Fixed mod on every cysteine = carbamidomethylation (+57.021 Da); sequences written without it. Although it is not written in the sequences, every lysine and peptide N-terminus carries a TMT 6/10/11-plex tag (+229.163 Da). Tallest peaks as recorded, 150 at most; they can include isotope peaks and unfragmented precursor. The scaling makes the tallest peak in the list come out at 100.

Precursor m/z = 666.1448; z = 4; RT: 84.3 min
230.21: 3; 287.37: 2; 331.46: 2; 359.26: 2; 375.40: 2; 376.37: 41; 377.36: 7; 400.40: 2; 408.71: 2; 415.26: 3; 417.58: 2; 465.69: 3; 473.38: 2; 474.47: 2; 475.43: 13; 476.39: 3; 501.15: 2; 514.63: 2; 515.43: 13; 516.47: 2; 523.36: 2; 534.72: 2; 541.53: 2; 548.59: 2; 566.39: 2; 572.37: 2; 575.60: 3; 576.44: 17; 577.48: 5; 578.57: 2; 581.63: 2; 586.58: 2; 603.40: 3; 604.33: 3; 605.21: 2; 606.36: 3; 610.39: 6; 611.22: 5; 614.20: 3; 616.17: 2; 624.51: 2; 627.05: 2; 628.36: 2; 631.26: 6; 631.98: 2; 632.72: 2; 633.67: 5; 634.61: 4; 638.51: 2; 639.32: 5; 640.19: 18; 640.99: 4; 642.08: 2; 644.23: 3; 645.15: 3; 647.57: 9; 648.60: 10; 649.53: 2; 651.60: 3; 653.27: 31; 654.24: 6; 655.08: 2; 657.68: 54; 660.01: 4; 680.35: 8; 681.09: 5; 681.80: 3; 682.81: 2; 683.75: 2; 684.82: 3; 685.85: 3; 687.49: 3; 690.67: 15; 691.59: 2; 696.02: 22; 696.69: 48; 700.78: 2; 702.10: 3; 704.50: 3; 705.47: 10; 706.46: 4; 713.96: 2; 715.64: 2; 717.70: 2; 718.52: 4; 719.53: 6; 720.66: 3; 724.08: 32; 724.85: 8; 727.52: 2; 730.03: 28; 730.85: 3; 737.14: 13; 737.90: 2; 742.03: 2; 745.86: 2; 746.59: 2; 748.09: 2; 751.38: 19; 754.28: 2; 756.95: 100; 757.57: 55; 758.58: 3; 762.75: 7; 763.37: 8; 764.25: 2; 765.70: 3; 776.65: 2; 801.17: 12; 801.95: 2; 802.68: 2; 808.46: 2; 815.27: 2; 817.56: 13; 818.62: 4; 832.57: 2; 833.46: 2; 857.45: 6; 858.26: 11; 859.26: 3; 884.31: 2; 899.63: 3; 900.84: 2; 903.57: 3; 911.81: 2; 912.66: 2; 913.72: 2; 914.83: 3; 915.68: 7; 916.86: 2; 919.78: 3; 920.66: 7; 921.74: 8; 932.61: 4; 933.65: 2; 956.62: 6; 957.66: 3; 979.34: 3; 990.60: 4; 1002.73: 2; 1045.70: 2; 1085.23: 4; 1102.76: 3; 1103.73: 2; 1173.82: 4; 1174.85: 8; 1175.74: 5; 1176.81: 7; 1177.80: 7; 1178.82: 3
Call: KAPIQTYVLGANNQETVK 0.99
Calculated monoisotopic mass: 2660.5470 Da | Share of listed intensity explained: 25% | Bond coverage: 8 of 17 | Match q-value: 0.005 | Source protein: CWF19-like protein 1 (CWF19L1, Q69YN2) | Residues: 62-79 | Species: Homo sapiens | Neutral mass: 2660.550 Da
Fragment ions:
b10-H2O++ or b10-NH3++: 756.95
y1: 376.37
y3: 576.44
b9++: 737.14
y2: 475.43
b11++: 801.17
b12++: 858.26
y4: 705.47
b8++: 680.35
y1 isotope: 377.36
y3 isotope: 577.48
y4 isotope: 706.46
y2 isotope: 476.39

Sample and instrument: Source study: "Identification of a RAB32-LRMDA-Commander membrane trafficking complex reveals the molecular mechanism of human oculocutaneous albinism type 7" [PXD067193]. The biological source of the sample is Homo sapiens. Sample details: material: GFP-trap pulldown from cultured cells; treatment: GFP-trap pull-down; method: TMT 10plex, high-pH fractionated, SPS-MS3, Proteome Discoverer result file. The sample was digested using trypsin. For these spectra the fragmentation method was CID. Fragment masses are of low resolution, good to about 0.5 m/z.